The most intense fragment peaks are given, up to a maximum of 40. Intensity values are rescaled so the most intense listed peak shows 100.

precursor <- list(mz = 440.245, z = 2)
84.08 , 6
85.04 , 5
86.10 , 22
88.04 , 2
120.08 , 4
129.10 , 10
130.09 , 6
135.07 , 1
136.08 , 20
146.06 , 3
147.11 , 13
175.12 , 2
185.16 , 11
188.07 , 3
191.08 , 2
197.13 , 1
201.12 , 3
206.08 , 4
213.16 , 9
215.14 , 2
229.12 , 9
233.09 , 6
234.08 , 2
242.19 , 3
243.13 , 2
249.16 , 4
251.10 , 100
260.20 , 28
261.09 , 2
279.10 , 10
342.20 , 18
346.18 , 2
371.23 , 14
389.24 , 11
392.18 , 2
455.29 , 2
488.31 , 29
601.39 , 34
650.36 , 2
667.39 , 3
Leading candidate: DYIVELK - 0.99
Molecular formula: C41H66N8O13; Intensity explained: 89%; Backbone bonds with an ion: 5 of 6; Neutral mass: 878.475 Da
Assignments: 147.11 is y1; 260.20 is y2; 389.24 is y3; 488.31 is y4; 601.39 is y5; 279.10 is b2; 392.18 is b3; 129.10 is y1-H2O; 130.09 is y1-NH3; 242.19 is y2-H2O; 371.23 is y3-H2O; 261.09 is b2-H2O; 88.04 is a1; 251.10 is a2; 185.16 is internal-IV-CO; 201.12 is internal-VE-CO; 213.16 is internal-IV; 215.14 is internal-EL-CO; 229.12 is internal-VE; 243.13 is internal-EL; 342.20 is internal-IVE; 455.29 is internal-IVEL; 84.08 is imm K-NH3; 86.10 is imm L/I; 136.08 is imm Y

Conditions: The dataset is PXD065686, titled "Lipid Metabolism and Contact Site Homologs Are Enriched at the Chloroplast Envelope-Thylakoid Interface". The biological material was derived from Lathyrus oleraceus. Sample conditions: material: chloroplast membrane fraction; extract: sucrose gradient membrane fraction, in-gel tryptic digest. The protein sample was treated with trypsin for digestion. Source instrument: Orbitrap Eclipse.